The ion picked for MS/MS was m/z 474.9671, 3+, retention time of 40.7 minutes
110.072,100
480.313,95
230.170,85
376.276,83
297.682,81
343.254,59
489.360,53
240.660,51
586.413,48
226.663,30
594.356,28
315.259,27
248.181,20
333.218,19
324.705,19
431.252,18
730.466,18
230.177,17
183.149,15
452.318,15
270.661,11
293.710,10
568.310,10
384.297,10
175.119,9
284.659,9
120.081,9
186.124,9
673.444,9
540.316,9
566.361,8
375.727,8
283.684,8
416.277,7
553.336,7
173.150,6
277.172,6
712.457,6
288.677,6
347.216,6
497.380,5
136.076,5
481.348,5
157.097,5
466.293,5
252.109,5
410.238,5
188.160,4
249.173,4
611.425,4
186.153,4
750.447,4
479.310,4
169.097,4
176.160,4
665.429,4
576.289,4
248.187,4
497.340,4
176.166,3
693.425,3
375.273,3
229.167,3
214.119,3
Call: [TMT6plex]-IHNVGSPLK[TMT6plex]
Confidence: very high, 99%
Chemical formula: C59[13C]8H113N15[15N]2O16
Monoisotopic mass: 1421.8760 Da
Intensity explained: 73%
Bonds covered: 8 of 8
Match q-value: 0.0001
Source protein: DNA mismatch repair protein Msh6 (MSH6, P52701)
Location: 825-833
Protein's organism: Homo sapiens
Observed mass: 1421.879 Da
Fragment annotation: {"imm(H)": 110.072, "int. VG": 157.097, "int. NV-CO": 186.124, "int. NV": 214.119, "tag ion": 230.170, "b2(2+)": 240.660, "int. HN": 252.109, "b3-H2O(2+)": 288.677, "y3(2+)": 293.710, "b3(2+)": 297.682, "a1": 315.259, "b1": 343.254, "b4(2+)": 347.216, "b5(2+)": 375.727, "y1": 376.276, "b6-H2O(2+)": 410.238, "a2": 452.318, "b2": 480.313, "y2": 489.360, "a3": 566.361, "y3": 586.413, "b3": 594.356, "a4": 665.429, "y4": 673.444, "b4": 693.425, "y5-H2O": 712.457, "y5": 730.466, "b5": 750.447}

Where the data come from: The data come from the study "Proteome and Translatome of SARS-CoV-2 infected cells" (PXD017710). Derived from Homo sapiens. Sample details: run type: fraction series; material: cells; fraction: 8. The protease here was trypsin. Fragmentation was carried out by HCD, with Q Exactive HF as the instrument.